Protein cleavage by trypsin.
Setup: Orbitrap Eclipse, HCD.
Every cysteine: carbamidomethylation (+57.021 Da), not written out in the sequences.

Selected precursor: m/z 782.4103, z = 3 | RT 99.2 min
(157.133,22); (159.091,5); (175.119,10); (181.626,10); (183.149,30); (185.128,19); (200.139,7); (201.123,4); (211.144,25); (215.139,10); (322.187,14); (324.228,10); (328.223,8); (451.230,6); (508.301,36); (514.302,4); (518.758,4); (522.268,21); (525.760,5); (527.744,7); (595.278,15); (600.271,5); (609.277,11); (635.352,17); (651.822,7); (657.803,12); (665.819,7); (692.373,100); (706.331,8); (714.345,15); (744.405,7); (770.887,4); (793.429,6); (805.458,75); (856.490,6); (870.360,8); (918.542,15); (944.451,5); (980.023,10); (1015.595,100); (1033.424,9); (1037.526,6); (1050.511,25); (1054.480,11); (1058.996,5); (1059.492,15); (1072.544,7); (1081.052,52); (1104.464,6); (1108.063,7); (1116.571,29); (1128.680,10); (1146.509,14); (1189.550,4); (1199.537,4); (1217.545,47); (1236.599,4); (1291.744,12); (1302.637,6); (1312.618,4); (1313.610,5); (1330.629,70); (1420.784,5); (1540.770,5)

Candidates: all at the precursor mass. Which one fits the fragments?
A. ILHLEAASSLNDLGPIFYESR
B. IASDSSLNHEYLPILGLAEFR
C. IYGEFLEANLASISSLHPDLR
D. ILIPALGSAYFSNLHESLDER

IASDSSLNHEYLPILGLAEFR, listed as B. The number of matched b and y ions is 2 for A, 27 for B, 2 for C and 2 for D.

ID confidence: very strong, 99%
Peak annotations: 175.119 -> y1+ | 322.187 -> y2+ | 451.230 -> y3+ | 522.268 -> y4+ | 635.352 -> y5+ | 692.373 -> y6+ | 805.458 -> y7+ | 918.542 -> y8+ | 1015.595 -> y9+ | 508.301 -> y9++ | 1128.680 -> y10+ | 1291.744 -> y11+ | 1420.784 -> y12+ | 980.023 -> y17++ | 1037.526 -> y18++ | 1081.052 -> y19++ | 1116.571 -> y20++ | 185.128 -> b2+ | 1054.480 -> b10+ | 527.744 -> b10++ | 1217.545 -> b11+ | 609.277 -> b11++ | 1330.629 -> b12+ | 665.819 -> b12++ | 714.345 -> b13++ | 1540.770 -> b14+ | 770.887 -> b14++ | 1072.544 -> y19-NH3++ | 1108.063 -> y20-NH3++ | 1199.537 -> b11-H2O+ | 600.271 -> b11-H2O++ | 1312.618 -> b12-H2O+ | 1313.610 -> b12-NH3+ | 157.133 -> a2+ | 1189.550 -> a11+ | 1302.637 -> a12+ | 183.149 -> int LP-CO | 201.123 -> int SL | 211.144 -> int LP | 324.228 -> int LPI